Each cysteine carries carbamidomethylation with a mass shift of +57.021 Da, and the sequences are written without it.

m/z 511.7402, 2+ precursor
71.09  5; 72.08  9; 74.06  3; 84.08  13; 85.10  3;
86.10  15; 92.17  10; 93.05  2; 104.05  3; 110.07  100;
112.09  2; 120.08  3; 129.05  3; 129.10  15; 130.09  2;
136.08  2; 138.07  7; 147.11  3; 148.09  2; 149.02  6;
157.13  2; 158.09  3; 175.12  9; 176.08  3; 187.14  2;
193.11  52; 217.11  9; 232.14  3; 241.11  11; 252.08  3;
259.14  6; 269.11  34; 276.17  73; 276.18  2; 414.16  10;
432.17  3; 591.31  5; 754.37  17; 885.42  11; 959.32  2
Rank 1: HMYLSDTR [confident]
Chemical formula: C43H67N13O14S
Intensity explained: 65%
Backbone bonds with an ion: 5 of 7
Neutral mass: 1021.466 Da
Peak assignments: 74.06 is imm(T) | 86.10 is imm(L/I) | 104.05 is imm(M) | 110.07 is imm(H) | 112.09 is imm(R-NH3) | 136.08 is imm(Y) | 158.09 is y1-NH3+ | 175.12 is y1+ | 241.11 is a2+ | 259.14 is y2-NH3+ | 269.11 is b2+ | 276.17 is y2+ | 414.16 is b3-H2O+ | 432.17 is b3+ | 591.31 is y5+ | 754.37 is y6+ | 885.42 is y7+

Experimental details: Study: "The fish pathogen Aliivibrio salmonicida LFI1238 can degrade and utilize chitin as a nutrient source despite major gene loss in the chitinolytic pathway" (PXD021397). The sample under study is from Aliivibrio salmonicida LFI1238. Conditions of this sample: strain: LFI1238; medium: minimal medium with 1% beta-chitin as sole carbon source; time: mid-exponential phase. The digest was prepared with trypsin. The peptide ions were fragmented by HCD; the mass spectrometer was Q Exactive.